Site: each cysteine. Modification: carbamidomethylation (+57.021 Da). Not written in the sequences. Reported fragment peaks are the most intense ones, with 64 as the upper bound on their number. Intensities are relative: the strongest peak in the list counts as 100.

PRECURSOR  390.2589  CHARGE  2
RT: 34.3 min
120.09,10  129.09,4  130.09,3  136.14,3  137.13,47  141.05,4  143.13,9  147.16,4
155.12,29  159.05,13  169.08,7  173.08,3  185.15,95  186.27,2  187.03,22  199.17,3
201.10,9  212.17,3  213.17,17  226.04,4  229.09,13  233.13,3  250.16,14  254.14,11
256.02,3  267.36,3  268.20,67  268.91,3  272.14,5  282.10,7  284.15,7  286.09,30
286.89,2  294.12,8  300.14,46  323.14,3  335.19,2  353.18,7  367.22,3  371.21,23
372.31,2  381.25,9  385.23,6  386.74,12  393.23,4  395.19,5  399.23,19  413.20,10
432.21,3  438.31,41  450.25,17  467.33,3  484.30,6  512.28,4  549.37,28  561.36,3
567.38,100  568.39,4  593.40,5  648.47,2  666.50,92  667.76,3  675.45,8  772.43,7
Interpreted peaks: y5 (567.38), a2 (185.15), y6 (666.50), y2 (268.20), y1-H2O (137.13), y4 (438.31), y1 (155.12), y5-H2O (549.37), a4 (371.21), b4 (399.23), b2 (213.17), y2-H2O (250.16), y5^2 (284.15), a5 (484.30), b5 (512.28), y5+i (568.39), y6-H2O (648.47)
Peptide matches:
* IVEGILK(+8.01) 99%
PTMs: a heavy SILAC label on K7 | Intensity explained: 63% | Bond coverage: 6 of 6 | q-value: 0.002 | Protein: Elongin-B (ELOB, Q15370) | Protein's organism: Homo sapiens | Residues the ladder does not order: none

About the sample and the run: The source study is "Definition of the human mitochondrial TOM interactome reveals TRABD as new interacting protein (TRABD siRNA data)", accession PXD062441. Species: Homo sapiens. Sample details: strain: HEK293 Flp-In T-REx; material: whole cell lysate; medium: SILAC DMEM high glucose with 10% dialyzed FBS; time: 72 h after siRNA transfection; silac mix: TRABD siRNA versus non-targeting siRNA. The sample was digested using trypsin. Which instrument and fragmentation? Orbitrap Ascend and HCD. Low-resolution MS/MS; allow 0.5 m/z on fragment masses.